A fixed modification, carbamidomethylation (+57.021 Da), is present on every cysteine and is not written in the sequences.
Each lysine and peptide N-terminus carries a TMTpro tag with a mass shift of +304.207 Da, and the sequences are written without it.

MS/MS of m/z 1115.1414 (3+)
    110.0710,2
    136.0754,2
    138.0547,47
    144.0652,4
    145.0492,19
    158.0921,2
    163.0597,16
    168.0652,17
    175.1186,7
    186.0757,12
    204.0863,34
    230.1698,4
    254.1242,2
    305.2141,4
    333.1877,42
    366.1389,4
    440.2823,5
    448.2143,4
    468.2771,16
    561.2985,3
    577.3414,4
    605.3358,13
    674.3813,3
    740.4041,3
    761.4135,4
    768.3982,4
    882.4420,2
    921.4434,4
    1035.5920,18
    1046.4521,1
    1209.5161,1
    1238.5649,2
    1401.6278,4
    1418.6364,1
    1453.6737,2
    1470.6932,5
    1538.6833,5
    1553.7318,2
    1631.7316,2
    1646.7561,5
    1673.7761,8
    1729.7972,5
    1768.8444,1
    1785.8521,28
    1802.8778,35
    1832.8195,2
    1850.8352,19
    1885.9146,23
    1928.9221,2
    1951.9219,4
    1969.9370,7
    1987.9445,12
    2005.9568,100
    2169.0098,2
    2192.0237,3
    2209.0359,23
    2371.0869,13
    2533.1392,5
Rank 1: YHYN[Glycan:HexNAc2Hex7]CSLLDGTR
Match probability: 90%
Not ruled out: none close
Error: -0.1 ppm
Share of listed intensity explained: 68%
Species: Mus musculus
Observed mass: 3342.402 Da
Ions assigned:
y1 175.1186
y3 333.1877
y4 448.2143
y5 561.2985
y6 674.3813
y7 761.4135
y8 921.4434
b1 468.2771
b2 605.3358
b3 768.3982
b4 882.4420
b9 1470.6932
y1-NH3 158.0921
b9-NH3 1453.6737
a1 440.2823
a2 577.3414
a3 740.4041
HexNAc fragment oxonium 138.0547
HexNAc fragment oxonium 144.0652
HexNAc-2H2O oxonium 168.0652
HexNAc-H2O oxonium 186.0757
HexNAc oxonium 204.0863
HexHexNAc oxonium 366.1389
Y0 1802.8778
Y1 2005.9568
Y2 2209.0359
Y3 2371.0869
Y4 2533.1392
immonium H 110.0710
immonium Y 136.0754
cleaved tag 305.2141

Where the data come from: Source organism: Mus musculus. The proteins underwent trypsin digestion. For these measurements the instrument was Orbitrap Fusion Lumos.